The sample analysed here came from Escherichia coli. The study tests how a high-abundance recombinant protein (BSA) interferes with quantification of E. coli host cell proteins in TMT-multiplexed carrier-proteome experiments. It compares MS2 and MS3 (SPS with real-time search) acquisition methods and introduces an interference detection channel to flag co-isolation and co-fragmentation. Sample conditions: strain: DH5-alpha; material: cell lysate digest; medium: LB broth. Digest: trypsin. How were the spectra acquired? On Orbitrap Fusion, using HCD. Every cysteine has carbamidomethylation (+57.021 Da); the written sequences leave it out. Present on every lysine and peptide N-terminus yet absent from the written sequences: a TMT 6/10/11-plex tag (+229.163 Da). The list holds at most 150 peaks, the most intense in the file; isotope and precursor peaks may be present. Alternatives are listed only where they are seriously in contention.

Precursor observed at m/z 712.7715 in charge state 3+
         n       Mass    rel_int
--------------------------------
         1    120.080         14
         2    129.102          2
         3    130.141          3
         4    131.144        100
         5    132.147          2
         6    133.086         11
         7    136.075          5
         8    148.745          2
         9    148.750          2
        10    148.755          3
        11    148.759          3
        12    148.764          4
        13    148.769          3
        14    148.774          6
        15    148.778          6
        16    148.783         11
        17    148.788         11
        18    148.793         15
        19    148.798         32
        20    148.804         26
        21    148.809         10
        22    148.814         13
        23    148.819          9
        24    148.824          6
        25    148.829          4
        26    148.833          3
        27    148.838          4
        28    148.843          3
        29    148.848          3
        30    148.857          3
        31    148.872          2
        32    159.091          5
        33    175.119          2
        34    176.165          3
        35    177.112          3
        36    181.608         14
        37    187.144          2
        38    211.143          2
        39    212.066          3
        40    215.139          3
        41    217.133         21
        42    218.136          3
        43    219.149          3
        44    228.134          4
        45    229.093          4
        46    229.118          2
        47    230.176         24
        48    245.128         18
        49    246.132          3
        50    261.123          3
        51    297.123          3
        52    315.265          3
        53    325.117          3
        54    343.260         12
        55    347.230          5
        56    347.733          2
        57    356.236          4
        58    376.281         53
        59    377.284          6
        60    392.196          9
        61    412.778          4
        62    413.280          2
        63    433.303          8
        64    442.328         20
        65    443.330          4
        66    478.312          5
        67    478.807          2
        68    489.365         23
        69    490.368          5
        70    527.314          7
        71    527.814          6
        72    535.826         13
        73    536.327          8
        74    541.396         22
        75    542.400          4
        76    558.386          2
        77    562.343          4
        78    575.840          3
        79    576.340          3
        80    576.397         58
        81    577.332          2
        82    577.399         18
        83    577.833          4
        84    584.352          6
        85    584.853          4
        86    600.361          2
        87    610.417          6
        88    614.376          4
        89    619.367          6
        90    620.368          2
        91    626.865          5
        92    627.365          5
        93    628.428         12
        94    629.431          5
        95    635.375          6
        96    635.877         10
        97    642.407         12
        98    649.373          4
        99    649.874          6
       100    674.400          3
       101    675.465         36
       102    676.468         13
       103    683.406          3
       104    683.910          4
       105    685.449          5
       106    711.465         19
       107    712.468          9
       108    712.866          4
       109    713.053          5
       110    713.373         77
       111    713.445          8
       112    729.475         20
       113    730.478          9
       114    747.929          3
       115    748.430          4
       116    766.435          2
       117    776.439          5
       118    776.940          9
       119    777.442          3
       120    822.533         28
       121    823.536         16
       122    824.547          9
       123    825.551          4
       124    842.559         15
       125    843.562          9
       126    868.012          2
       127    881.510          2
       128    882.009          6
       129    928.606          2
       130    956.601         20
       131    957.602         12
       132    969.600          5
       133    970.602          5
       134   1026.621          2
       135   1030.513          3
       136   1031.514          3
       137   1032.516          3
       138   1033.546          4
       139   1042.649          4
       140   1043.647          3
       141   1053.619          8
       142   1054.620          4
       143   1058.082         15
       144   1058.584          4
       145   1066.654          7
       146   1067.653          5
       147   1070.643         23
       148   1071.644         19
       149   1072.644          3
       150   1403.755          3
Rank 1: LVVSTLNNPFFVSLK
Match confidence: 0.99
Mods: only the fixed ones | Elemental formula: C96[13C]8H168N20[15N]2O25 | Mass error: +7.8 ppm | Matched intensity: 52% | Cleavages seen: 14 of 14 | Protein: Ribose import binding protein RbsB (rbsB, P02925) | Taxon: Escherichia coli | Observed mass: 2135.293 Da | Cleavage: one end was not made by the enzyme | Order taken from the database: none
Assigned peaks: 376.281 y1, 489.365 y2, 576.397 y3, 675.465 y4, 822.533 y5, 969.600 y6, 1066.654 y7, 343.260 b1, 442.328 b2, 541.396 b3, 628.428 b4, 729.475 b5, 842.559 b6, 956.601 b7, 1070.643 b8, 558.386 y3-H2O, 610.417 b4-H2O, 1053.619 b8-NH3, 315.265 a1, 928.606 a7, 1042.649 a8, 187.144 int TL-CO, 215.139 int TL, 217.133 int PF-CO, 228.134 int LN, 229.093 int NN, 245.128 int PF, 120.080 imm F, 130.141 tag reporter, 131.144 tag reporter, 132.147 tag reporter isotope, 218.136 int PF-CO isotope, 246.132 int PF isotope, 377.284 y1 isotope, 443.330 b2 isotope, 490.368 y2 isotope, 542.400 b3 isotope, 577.399 y3 isotope, 629.431 b4 isotope, 676.468 y4 isotope, 730.478 b5 isotope, 823.536 y5 isotope, 824.547 y5 2nd isotope, 825.551 y5 3rd isotope, 843.562 b6 isotope, 957.602 b7 isotope, 970.602 y6 isotope, 1043.647 a8 isotope, 1054.620 b8-NH3 isotope, 1067.653 y7 isotope, 1071.644 b8 isotope, 1072.644 b8 2nd isotope